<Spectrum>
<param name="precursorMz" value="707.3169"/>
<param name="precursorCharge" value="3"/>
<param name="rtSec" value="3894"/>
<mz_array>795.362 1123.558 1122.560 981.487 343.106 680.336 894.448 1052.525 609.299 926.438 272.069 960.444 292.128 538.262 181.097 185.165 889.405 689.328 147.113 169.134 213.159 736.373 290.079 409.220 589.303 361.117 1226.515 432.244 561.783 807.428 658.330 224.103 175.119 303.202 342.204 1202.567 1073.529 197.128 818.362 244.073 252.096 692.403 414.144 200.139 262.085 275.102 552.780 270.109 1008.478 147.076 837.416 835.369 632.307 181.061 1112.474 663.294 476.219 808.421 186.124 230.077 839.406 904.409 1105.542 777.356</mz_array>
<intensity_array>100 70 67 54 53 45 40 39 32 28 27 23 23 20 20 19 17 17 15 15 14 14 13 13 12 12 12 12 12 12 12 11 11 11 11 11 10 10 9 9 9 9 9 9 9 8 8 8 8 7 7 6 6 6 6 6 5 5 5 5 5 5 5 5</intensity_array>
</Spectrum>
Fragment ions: {"175.119": "y1", "409.220": "y3", "538.262": "y4", "609.299": "y5", "680.336": "y6", "795.362": "y7", "1008.478": "y9", "200.139": "b2", "476.219": "b4", "589.303": "b5", "736.373": "b6", "837.416": "b7", "1112.474": "b9", "1226.515": "b10", "663.294": "b11++", "777.356": "y7-H2O"}
Leading candidate: AKEM(+15.99)IFTC(+57.02)DNVDAAEAYR, 0.99
Modifications: oxidation on M4 and carbamidomethylation on C8 | Monoisotopic mass: 2118.9350 Da | Error: -2.9 ppm | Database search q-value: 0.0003 | Order taken from the database: A1-K2, E3-M4, C8-D9, A16-Y17

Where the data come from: Cleaved with trypsin.